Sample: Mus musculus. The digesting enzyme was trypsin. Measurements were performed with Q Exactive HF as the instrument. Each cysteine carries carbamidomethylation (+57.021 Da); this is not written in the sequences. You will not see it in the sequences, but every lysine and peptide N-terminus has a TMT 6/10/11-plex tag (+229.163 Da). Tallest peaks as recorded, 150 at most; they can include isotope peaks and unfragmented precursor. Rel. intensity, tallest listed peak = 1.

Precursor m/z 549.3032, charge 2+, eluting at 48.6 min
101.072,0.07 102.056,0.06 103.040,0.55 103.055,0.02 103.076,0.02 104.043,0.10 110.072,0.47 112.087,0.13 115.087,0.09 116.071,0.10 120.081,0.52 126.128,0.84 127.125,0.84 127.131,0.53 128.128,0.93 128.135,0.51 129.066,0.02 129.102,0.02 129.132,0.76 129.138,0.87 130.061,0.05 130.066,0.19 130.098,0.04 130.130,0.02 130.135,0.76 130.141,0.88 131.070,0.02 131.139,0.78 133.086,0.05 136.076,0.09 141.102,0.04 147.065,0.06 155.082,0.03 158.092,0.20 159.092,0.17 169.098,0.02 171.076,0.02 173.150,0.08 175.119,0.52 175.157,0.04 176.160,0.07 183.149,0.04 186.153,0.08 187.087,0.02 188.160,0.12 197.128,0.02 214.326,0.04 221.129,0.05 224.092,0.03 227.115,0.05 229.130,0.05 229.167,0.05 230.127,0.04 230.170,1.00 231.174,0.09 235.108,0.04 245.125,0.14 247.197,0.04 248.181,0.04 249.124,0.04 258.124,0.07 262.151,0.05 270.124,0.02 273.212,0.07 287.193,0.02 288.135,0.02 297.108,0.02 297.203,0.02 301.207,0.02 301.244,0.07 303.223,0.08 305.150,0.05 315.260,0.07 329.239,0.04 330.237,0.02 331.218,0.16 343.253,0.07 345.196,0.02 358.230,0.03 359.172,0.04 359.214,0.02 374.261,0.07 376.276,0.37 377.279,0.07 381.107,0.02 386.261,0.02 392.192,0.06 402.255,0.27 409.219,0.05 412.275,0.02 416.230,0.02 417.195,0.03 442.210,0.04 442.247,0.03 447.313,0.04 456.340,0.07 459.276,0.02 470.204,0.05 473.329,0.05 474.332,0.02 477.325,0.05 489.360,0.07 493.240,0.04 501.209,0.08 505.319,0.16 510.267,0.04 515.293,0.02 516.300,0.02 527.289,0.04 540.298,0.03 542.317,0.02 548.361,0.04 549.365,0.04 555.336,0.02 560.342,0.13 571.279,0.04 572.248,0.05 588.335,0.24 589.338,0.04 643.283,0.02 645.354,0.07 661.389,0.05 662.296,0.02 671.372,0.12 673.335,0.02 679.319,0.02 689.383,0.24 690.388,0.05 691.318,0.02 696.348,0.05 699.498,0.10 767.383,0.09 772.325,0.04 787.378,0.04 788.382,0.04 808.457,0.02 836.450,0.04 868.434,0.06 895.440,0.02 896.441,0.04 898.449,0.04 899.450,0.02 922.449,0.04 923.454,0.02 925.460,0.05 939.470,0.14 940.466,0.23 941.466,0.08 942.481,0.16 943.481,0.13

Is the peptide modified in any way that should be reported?
The answer is no.

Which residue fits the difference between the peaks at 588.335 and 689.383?
They sit 101.048 apart, and that matches threonine (T) (residue mass 101.048).

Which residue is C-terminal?
Arginine, i.e. R.

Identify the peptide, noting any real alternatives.
TAWTFSR, near certain, 99%

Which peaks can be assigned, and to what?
[(230.170, "whole tag"), (128.128, "reporter ion"), (130.141, "reporter ion"), (129.138, "reporter ion"), (126.128, "reporter ion"), (127.125, "reporter ion"), (131.139, "reporter ion"), (130.135, "reporter ion"), (129.132, "reporter ion"), (127.131, "reporter ion"), (120.081, "imm F"), (175.119, "y1"), (128.135, "reporter ion"), (402.255, "b2"), (689.383, "b4"), (588.335, "b3"), (158.092, "y1-NH3"), (159.092, "imm W"), (331.218, "b1"), (245.125, "y2-NH3"), (112.087, "imm R-NH3"), (560.342, "a3"), (671.372, "b4-H2O"), (231.174, "whole tag iso1"), (767.383, "y6"), (303.223, "a1"), (374.261, "a2"), (392.192, "y3-NH3"), (696.348, "y5"), (661.389, "a4"), (409.219, "y3"), (262.151, "y2"), (690.388, "b4 iso1"), (359.172, "internal AWT"), (589.338, "b3 iso1"), (510.267, "y4"), (493.240, "y4-NH3"), (836.450, "b5"), (540.298, "precursor-H2O^2+"), (130.130, "reporter ion"), (679.319, "y5-NH3"), (808.457, "a5")]

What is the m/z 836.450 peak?
m/z 836.450, ion b5, the first 5 residues (TAWTF), charge 1+.

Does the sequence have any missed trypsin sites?
No, none.

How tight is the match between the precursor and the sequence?
m/z calculated: 549.3007. Resulting error: +4.6 ppm.